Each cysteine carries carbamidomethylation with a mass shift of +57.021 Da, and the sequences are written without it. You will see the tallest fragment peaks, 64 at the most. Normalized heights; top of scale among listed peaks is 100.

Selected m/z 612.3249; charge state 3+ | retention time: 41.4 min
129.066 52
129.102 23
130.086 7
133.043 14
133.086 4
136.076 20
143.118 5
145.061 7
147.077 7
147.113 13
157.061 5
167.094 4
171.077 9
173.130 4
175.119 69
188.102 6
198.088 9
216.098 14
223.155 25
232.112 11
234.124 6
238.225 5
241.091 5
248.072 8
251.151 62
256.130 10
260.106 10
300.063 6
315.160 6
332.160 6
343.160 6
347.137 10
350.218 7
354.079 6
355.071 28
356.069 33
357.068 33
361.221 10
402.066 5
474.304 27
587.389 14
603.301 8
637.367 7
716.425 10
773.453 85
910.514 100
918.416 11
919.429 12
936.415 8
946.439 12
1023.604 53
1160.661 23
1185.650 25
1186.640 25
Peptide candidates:
1) AGSSCVLHLHGELLSVR, very strong, 99%
Elemental formula: C78H131N25O24S | Monoisotopic mass: 1833.9520 Da | Matched intensity: 64% | Bond coverage: 12 of 16 | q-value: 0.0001 | Species: Helicobacter pylori | Measured neutral mass: 1833.953 Da
Fragment assignments: y1 (175.12), y3 (361.22), y4 (474.30), y5 (587.39), y6 (716.43), y7 (773.45), y8 (910.51), y9 (1023.60), y10 (1160.66), y11++ (637.37), b2 (129.07), b3 (216.10), b3-H2O (198.09), a3 (188.10), internal GS (145.06), internal LH-CO (223.16), internal CV-CO (232.11), internal SC (248.07), internal LH (251.15), internal CV (260.11), internal SCV (347.14), internal VLH (350.22), imm C(cam) (133.04)

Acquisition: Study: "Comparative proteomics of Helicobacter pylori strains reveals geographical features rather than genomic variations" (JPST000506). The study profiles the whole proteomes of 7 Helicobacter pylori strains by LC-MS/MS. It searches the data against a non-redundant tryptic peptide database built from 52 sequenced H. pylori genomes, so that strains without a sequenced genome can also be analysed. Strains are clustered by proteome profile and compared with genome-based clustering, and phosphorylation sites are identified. The sample: organism: Helicobacter pylori. The proteins had been digested by trypsin.